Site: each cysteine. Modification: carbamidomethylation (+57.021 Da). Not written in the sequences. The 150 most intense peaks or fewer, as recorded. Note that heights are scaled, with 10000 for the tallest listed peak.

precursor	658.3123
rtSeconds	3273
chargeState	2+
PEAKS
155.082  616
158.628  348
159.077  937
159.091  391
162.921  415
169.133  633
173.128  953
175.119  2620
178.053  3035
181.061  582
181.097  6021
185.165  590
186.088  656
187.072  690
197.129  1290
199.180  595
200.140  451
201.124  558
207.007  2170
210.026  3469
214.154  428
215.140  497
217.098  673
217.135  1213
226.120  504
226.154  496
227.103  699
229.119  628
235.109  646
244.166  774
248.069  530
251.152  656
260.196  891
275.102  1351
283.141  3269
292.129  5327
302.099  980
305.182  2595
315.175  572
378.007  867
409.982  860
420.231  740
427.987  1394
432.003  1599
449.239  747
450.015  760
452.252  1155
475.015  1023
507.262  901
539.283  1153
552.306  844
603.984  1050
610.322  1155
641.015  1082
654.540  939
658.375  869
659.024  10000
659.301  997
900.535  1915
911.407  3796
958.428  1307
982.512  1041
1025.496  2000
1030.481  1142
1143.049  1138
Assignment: YQIDADASFSAK
Confidence in the match: 0.98
Chemical formula: C58H86N14O21 | Explained intensity: 21% | Cleavages seen: 6 of 11 | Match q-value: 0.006 | Stretches of unproven order: Y1-Q2, D4-D6, S10-K12
Ion assignments: 200.140 y2-H2O, 201.124 y2-NH3, 275.102 b2-NH3, 292.129 b2, 302.099 internal DAD, 305.182 y3, 452.252 y4, 539.283 y5, 610.322 y6, 911.407 y9

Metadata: Sample conditions: organism: Carassius carassius. Peptides were generated by digestion with trypsin. Acquisition instrument: Q Exactive.